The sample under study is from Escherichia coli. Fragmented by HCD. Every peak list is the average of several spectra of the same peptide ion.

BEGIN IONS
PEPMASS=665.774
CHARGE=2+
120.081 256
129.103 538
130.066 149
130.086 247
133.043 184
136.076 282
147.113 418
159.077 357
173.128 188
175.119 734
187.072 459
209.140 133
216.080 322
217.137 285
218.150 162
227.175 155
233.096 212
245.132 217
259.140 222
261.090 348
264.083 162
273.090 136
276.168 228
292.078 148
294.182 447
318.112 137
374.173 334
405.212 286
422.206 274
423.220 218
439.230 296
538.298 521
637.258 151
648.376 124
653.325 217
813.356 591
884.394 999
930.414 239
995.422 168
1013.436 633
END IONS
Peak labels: 884.394 y7 | 175.119 y1 | 1013.436 y8 | 813.356 y6 | 538.298 y4 | 187.072 b2 | 159.077 a2 | 261.090 ME internal | 439.230 y3 | 136.076 Imm-Y | 422.206 y3-17 | 276.168 y2 | 259.140 y2-17 | 653.325 y5 | 233.096 ME-28 internal | 133.043 Imm-C(cam) | 995.422 y8-18 | 318.112 b3
Matches:
#1 DAMEAC[+57.0215]DVYTR: 0.99
Mods: carbamidomethylation on C6
Bonds covered: 9 of 10
Protein match: Glutaminase 1 (glsA1, P77454)
Residues: 184-194
Species: Escherichia coli
Order taken from the database: D1-A2